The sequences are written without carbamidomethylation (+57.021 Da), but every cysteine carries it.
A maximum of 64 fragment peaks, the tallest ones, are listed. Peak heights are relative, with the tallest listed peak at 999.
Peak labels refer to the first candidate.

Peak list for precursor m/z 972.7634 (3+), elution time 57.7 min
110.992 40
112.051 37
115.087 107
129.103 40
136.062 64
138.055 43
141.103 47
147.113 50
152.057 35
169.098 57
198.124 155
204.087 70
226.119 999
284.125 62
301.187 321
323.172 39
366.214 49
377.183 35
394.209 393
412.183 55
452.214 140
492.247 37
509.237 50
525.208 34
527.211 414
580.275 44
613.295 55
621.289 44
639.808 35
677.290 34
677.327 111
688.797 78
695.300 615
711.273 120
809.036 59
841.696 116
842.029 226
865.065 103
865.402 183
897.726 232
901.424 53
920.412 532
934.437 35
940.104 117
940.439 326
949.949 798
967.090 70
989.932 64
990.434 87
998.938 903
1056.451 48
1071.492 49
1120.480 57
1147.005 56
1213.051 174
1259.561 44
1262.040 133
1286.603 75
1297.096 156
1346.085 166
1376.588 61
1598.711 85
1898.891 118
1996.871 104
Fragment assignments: 147.113 = y1; 301.187 = y3; 525.208 = y5; 711.273 = y7; 1376.588 = y13; 688.797 = y13++; 1996.871 = y19; 998.938 = y19++; 1056.451 = y20++; 1120.480 = y22++; 1262.040 = y25++; 1346.085 = y27++; 897.726 = y27+++; 226.119 = b2; 323.172 = b3; 394.209 = b4; 677.327 = b7; 920.412 = b10; 129.103 = y1-H2O; 613.295 = y7-H3PO4; 639.808 = y13-H3PO4++; 901.424 = y18-H3PO4++; 1898.891 = y19-H3PO4; 949.949 = y19-H3PO4++; 989.932 = y19-H2O++; 990.434 = y19-NH3++; 1071.492 = y22-H3PO4++; 1213.051 = y25-H3PO4++; 1297.096 = y27-H3PO4++; 377.183 = b4-NH3; 1259.561 = b26-H3PO4++; 198.124 = a2; 366.214 = a4; 940.104 = parent-H3PO4+++; 967.090 = parent-NH3+++; 141.103 = internal PA-CO; 169.098 = internal PA; 284.125 = internal PAD; 412.183 = internal PADGA; 452.214 = internal PAPAD; 492.247 = internal PPPAE; 509.237 = internal PAPADG; 527.211 = internal PADGAD; 621.289 = internal PPPAEE; 940.439 = parent-H3PO4+++ 13C
Putative IDs: {"PQPAPADGADPPPAEEPEARPDGEGS[+79.9663]PGK": "90%"}
Calculated monoisotopic mass: 2915.2611 Da
Backbone bonds with an ion: 11 of 28
Taxon: Homo sapiens
Neutral mass: 2915.268 Da
Stretches of unproven order: P1-Q2, P5-D7, G8-A9, P11-E16, P17-D22, G23-E24, G25-S26, P27-G28

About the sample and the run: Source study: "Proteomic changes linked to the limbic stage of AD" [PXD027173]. The sample comes from Homo sapiens. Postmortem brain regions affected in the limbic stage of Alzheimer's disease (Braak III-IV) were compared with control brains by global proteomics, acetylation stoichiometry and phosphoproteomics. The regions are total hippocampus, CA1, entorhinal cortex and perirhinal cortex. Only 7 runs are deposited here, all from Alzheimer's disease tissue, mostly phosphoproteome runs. Sample details: material: brain tissue, hippocampal formation; clinical group: Alzheimer's disease (Braak stage III-IV); extract: Fe(III)-IMAC phosphopeptide enrichment. Digestion: trypsin. These are HCD spectra acquired on Q Exactive HF.